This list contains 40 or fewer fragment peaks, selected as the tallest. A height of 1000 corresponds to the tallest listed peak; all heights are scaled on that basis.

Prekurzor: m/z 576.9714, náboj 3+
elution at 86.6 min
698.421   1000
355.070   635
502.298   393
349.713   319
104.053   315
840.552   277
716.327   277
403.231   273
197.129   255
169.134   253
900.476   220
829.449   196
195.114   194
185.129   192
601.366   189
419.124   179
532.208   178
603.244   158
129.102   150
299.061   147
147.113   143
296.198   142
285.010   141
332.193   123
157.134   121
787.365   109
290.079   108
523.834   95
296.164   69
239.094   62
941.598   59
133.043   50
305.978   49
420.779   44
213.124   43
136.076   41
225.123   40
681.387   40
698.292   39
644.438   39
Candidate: ALC(+57.02)EELLAMPVVAGQK
Probability correct: 0.98
Mods: carbamidomethylation on C3; Formula: C75H129N19O23S2; Error: -1.5 ppm; Matched intensity: 66%; Taxon: Clostridioides difficile; Residues whose order the peaks leave open: A1-L2, C3-E5, L7-M9, G14-Q15
Peak annotations:
y7	698.421
y5	502.298
y7++	349.713
immonium M	104.053
b6	716.327
y4	403.231
PV internal	197.129
PV-CO internal	169.134
b2	185.129
y6	601.366
C(+57.02)EE internal	419.124
LC(+57.02)EE internal	532.208
b5	603.244
y1-H2O	129.102
y1	147.113
PVV internal	296.198
y3	332.193
a2	157.134
C(+57.02)E internal	290.079
immonium C(cam)	133.043
y7-NH3	681.387

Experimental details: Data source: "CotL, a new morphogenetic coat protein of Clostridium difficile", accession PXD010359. Species: Clostridioides difficile 630. Spore protein pellets in 8 M urea/100 mM NH4HCO3, sonicated, reduced (TCEP), alkylated (iodoacetamide), digested with Lys-C then trypsin, C18 desalted; nLC-1000 coupled to Q Exactive HF, DDA. Proteolysis was carried out with trypsin. Data were collected with HCD fragmentation on Q Exactive HF.